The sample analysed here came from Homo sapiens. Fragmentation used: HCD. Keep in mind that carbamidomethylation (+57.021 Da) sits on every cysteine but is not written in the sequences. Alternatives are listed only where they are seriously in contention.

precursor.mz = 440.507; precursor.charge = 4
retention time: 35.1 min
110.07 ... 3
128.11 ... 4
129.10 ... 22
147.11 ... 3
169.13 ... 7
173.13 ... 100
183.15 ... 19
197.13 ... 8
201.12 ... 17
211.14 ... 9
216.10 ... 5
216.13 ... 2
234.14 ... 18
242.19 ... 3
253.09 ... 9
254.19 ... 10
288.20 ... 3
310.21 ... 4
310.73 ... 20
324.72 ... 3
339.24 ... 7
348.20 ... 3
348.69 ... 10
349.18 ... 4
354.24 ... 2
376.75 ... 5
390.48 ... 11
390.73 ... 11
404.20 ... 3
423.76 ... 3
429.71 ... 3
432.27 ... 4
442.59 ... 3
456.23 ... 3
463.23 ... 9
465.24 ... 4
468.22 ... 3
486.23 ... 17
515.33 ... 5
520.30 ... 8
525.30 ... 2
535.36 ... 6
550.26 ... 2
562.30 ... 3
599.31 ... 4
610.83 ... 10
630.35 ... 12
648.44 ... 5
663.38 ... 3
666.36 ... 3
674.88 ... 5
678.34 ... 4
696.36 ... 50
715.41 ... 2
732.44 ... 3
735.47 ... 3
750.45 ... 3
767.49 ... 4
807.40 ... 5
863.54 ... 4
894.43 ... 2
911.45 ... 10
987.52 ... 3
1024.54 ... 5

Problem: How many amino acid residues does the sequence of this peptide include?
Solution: Residue count: 16.

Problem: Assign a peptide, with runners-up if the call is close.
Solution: SLPLKPVISQPIHDSK (99%)

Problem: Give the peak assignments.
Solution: 173.13 = a2 | 696.36 = y6 | 129.10 = y1-H2O | 183.15 = int(LP-CO) | 234.14 = y2 | 201.12 = b2 | 486.23 = y4 | 390.48 = y14++++ | 390.73 = y14++++ iso1 | 911.45 = y8 | 348.69 = y6++ | 610.83 = y11++ | 463.23 = int(PIHD) | 253.09 = int(HD) | 211.14 = int(LP) | 197.13 = int(PV) | 520.30 = y14+++ | 169.13 = int(PV-CO) | 339.24 = int(PLK) | 535.36 = int(PLKPV) | 807.40 = y7-NH3 | 1024.54 = y9 | 674.88 = y12++ | 648.44 = int(PLKPVI) | 216.10 = int(SQ) | 599.31 = y5 | 310.21 = int(PVI) | 468.22 = y4-H2O | 110.07 = Imm-H | 242.19 = int(LK) | 147.11 = y1 | 404.20 = y7-NH3++ | 735.47 = b7 | 348.20 = int(PIH) | 456.23 = y8++ | 550.26 = int(PIHDS) | 216.13 = y2-H2O | 525.30 = int(PVISQ) | 894.43 = y8-NH3